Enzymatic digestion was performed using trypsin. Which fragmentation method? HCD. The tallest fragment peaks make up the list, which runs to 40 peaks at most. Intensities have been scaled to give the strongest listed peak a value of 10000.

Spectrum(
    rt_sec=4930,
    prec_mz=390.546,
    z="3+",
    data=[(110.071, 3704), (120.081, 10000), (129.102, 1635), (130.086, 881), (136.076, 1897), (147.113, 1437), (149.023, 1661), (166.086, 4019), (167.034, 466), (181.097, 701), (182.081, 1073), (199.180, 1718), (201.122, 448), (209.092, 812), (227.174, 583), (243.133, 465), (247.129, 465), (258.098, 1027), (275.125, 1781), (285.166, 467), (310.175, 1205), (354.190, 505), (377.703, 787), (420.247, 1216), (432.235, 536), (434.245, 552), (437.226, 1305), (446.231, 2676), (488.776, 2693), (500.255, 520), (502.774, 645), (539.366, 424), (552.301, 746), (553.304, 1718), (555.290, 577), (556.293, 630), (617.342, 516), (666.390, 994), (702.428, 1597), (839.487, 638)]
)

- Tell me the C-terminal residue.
  F, phenylalanine.

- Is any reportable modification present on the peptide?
  No, none.

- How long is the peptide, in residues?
  9 residues long.

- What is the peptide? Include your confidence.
  - HHYLRPSLF: 95%

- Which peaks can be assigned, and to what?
  120.081,Imm-F
166.086,y(1)
110.071,Imm-H
446.231,b(7) 2+
136.076,Imm-Y
275.125,b(2)
437.226,b(7)-H2O 2+
502.774,b(8) 2+
354.190,b(5) 2+
247.129,a(2)
201.122,internal SL

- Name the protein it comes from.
  X-ray repair cross-complementing protein 6 (XRCC6, P12956), residues 359 to 367.

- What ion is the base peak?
  Assignment for m/z 120.081: Imm-F, i.e. the immonium ion of phenylalanine.

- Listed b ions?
  b2, b5, b7 and b8.

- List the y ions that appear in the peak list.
  y1.